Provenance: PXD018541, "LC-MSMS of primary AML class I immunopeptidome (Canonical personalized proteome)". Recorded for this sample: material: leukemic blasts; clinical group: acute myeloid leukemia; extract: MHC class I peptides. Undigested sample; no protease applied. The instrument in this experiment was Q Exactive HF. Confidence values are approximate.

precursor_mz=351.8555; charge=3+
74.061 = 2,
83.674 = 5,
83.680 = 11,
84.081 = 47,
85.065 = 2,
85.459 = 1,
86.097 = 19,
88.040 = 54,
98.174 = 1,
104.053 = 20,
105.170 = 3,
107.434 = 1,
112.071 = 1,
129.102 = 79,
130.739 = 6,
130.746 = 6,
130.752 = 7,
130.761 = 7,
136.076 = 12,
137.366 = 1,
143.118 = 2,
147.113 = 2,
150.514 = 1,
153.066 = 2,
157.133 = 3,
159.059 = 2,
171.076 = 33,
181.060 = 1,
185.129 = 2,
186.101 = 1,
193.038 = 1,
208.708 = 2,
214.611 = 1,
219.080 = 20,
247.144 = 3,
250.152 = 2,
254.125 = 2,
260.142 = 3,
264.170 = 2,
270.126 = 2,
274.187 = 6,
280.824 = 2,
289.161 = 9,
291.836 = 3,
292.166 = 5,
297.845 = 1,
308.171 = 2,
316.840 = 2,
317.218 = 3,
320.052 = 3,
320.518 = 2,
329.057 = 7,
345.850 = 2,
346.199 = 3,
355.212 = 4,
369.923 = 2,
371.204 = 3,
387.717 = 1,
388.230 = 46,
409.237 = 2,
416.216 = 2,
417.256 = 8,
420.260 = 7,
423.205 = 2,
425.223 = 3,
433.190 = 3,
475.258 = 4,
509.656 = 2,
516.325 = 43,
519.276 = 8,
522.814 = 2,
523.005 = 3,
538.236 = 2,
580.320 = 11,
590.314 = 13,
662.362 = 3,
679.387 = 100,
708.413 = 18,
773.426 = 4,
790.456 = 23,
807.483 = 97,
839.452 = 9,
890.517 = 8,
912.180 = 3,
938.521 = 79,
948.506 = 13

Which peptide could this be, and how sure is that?
DMKYKNRV
P(correct): 0.99

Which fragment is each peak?
immonium K-NH3 84.081
a1+ 88.040
immonium M 104.053
immonium Y 136.076
a2+ 219.080
y4-NH3++ 250.152
internal-MK 260.142
internal-KY-CO 264.170
y2+ 274.187
internal-KY 292.166
precursor-H2O+++ 345.850
y3-NH3+ 371.204
y3+ 388.230
internal-KYK 420.260
internal-MKY 423.205
y4+ 516.325
b4+ 538.236
y5-NH3+ 662.362
y5+ 679.387
y6-NH3+ 790.456
y6+ 807.483
y7+ 938.521